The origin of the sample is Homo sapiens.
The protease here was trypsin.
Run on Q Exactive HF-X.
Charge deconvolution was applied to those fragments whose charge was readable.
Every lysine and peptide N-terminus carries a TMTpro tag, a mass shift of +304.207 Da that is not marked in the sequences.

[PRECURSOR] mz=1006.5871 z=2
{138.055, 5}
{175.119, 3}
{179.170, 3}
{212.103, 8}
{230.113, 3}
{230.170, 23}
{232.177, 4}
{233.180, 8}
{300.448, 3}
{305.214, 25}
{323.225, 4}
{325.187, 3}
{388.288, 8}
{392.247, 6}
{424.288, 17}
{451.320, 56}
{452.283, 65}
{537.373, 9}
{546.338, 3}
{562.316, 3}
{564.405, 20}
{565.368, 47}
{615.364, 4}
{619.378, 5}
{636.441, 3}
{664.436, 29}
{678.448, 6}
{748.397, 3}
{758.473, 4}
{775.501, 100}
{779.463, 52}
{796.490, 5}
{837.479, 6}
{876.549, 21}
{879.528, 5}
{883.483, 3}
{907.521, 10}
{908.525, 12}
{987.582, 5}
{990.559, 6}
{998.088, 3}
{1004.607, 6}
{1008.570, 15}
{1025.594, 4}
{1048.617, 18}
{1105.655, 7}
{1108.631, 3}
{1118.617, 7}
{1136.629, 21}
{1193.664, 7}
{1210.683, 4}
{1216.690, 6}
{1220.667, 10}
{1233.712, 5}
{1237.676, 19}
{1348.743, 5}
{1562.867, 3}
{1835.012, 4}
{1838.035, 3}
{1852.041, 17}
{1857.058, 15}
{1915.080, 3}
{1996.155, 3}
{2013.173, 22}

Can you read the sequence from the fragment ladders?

A neutral mass of 2011.160 Da follows from the precursor at m/z 1006.5871 with charge 2+.

The y series is read from the C-terminus and starts from water plus a proton (19.018):
y1 451.320: +432.302 = K(+304.21)
y2 564.405: +113.085 = L/I
y3 678.448: +114.043 = N
y4 775.501: +97.053 = P
y5 876.549: +101.048 = T
y6 1004.607: +128.058 = Q
y7 1105.655: +101.048 = T
y8 1233.712: +128.057 = Q
y9 1348.743: +115.031 = D
Subtracting the last y ion from MH+: 663.42 = a gap that this step does not resolve

The b ladder begins at 1.007 (a proton) and is read from the N-terminus:
b1 452.283: +451.276 = F with the terminal +304.21
b2 565.368: +113.085 = L/I
b3 664.436: +99.068 = V
b4 779.463: +115.027 = D
b5 907.521: +128.058 = Q
b6 1008.570: +101.049 = T
b7 1136.629: +128.059 = Q
b8 1237.676: +101.047 = T

The spectrum matches FIVDQTQTPNLK, whose calculated mass is 2011.160 Da. These steps cannot tell L from I.

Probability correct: 0.99
Fragment assignments:
775.501 y4
452.283 b1
451.320 y1
779.463 b4
565.368 b2
664.436 b3
305.214 intact tag
1136.629 b7
876.549 y5
564.405 y2
1237.676 b8
424.288 a1
1008.570 b6
907.521 b5
537.373 a2
212.103 internal PN
1118.617 b7-H2O
1105.655 y7
990.559 b6-H2O
678.448 y3
1004.607 y6
1216.690 y8-NH3
1233.712 y8
987.582 y6-NH3
1348.743 y9
879.528 a5
758.473 y4-NH3
636.441 a3
1108.631 a7
230.113 internal QT
325.187 internal PNL